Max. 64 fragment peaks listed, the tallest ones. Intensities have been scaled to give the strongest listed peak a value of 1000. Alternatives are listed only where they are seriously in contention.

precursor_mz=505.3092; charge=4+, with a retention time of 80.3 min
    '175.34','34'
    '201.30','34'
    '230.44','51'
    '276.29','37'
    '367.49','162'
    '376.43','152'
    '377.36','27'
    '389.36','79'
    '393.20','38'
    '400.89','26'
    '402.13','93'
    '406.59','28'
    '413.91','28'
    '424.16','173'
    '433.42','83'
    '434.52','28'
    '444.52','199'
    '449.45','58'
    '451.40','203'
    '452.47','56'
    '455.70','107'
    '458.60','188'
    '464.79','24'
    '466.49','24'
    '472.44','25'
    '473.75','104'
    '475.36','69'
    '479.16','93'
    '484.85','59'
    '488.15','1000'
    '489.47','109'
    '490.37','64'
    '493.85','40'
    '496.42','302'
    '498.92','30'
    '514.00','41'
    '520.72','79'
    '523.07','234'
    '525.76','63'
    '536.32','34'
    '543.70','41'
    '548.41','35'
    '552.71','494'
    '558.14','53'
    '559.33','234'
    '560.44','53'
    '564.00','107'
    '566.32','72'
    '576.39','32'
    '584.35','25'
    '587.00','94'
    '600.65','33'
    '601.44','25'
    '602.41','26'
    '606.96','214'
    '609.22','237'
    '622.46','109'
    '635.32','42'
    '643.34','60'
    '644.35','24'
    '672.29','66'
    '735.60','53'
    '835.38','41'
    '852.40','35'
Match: AEEDK[TMT6plex]LEQIK[TMT6plex]K[TMT6plex]
Conf.: 98%
PTMs: a TMT 6/10/11-plex tag on K5, a TMT 6/10/11-plex tag on K10 and a TMT 6/10/11-plex tag on K11
Chemical formula: C81[13C]12H159N18[15N]3O27
Explained intensity: 49%
Bond coverage: 8 of 10
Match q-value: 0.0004
Protein: Prolyl 4-hydroxylase subunit alpha-1 (P4ha1, Q60715)
Fragment matches:
    '175.34','34' "none"
    '201.30','34' "none"
    '230.44','51' "none"
    '276.29','37' "none"
    '367.49','162' "y2(2+)"
    '376.43','152' "y1"
    '377.36','27' "y1 iso1"
    '389.36','79' "none"
    '393.20','38' "none"
    '400.89','26' "none"
    '402.13','93' "b5(2+)"
    '406.59','28' "none"
    '413.91','28' "none"
    '424.16','173' "y3(2+)"
    '433.42','83' "none"
    '434.52','28' "none"
    '444.52','199' "none"
    '449.45','58' "none"
    '451.40','203' "none"
    '452.47','56' "none"
    '455.70','107' "none"
    '458.60','188' "b6(2+)"
    '464.79','24' "none"
    '466.49','24' "none"
    '472.44','25' "none"
    '473.75','104' "none"
    '475.36','69' "none"
    '479.16','93' "none"
    '484.85','59' "none"
    '488.15','1000' "y4(2+)"
    '489.47','109' "none"
    '490.37','64' "none"
    '493.85','40' "none"
    '496.42','302' "none"
    '498.92','30' "none"
    '514.00','41' "none"
    '520.72','79' "none"
    '523.07','234' "b7(2+)"
    '525.76','63' "none"
    '536.32','34' "none"
    '543.70','41' "none"
    '548.41','35' "none"
    '552.71','494' "y5(2+)"
    '558.14','53' "none"
    '559.33','234' "none"
    '560.44','53' "none"
    '564.00','107' "y8(3+)"
    '566.32','72' "none"
    '576.39','32' "none"
    '584.35','25' "none"
    '587.00','94' "b8(2+)"
    '600.65','33' "none"
    '601.44','25' "none"
    '602.41','26' "none"
    '606.96','214' "y9(3+)"
    '609.22','237' "y6(2+)"
    '622.46','109' "none"
    '635.32','42' "none"
    '643.34','60' "none"
    '644.35','24' "none"
    '672.29','66' "none"
    '735.60','53' "none"
    '835.38','41' "none"
    '852.40','35' "none"

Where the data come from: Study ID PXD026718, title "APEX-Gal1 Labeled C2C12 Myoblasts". Sample origin: Mus musculus. Proteins were cut into peptides with trypsin. The measurements used Orbitrap Fusion as the mass spectrometer and CID for fragmentation. Fragments were measured at unit resolution, so match them within 0.5 m/z.